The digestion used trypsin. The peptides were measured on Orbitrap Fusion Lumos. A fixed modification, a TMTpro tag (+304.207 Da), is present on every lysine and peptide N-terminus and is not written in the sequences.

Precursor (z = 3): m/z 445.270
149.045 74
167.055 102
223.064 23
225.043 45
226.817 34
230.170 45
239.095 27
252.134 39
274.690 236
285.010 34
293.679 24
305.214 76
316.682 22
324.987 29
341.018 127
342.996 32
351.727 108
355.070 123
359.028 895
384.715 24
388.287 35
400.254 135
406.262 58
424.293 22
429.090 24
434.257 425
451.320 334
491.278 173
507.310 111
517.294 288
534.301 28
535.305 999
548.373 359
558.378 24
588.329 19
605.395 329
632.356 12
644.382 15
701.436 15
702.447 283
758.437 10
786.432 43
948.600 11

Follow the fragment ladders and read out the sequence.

Neutral precursor mass: 1332.788 Da, from m/z 445.270 at charge 3+.

y series read C-terminus first; origin at water plus a proton (19.018):
y1 451.320: +432.302 = K(+304.21)
y2 548.373: +97.053 = P
y3 605.395: +57.022 = G
y4 702.447: +97.052 = P
Delta (MH+ - last y): 631.35 = residues not identified by this step

b series from the N-terminal end, starting value H+ (1.007):
b1 434.257: +433.250 = E with the terminal +304.21
b2 535.305: +101.048 = T
b3 632.356: +97.051 = P
b5 786.432: +154.076 = tentatively G + P, order unknown
Between the last b ion and the whole peptide (MH+ - H2O): 529.35 = tentatively K(+304.21) + P, order unknown

Peptide matched to the spectrum: ETPPGPK, computed mass 1332.790 Da.

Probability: 0.99
Peak labels: 535.305 is b2, 434.257 is b1, 548.373 is y2, 451.320 is y1, 605.395 is y3, 517.294 is b2-18, 702.447 is y4, 274.690 is y2^2+, 400.254 is y5^2+, 507.310 is a2, 351.727 is y4^2+, 305.214 is cleaved tag, 406.262 is a1, 786.432 is b5, 252.134 is PPG internal, 632.356 is b3, 758.437 is a5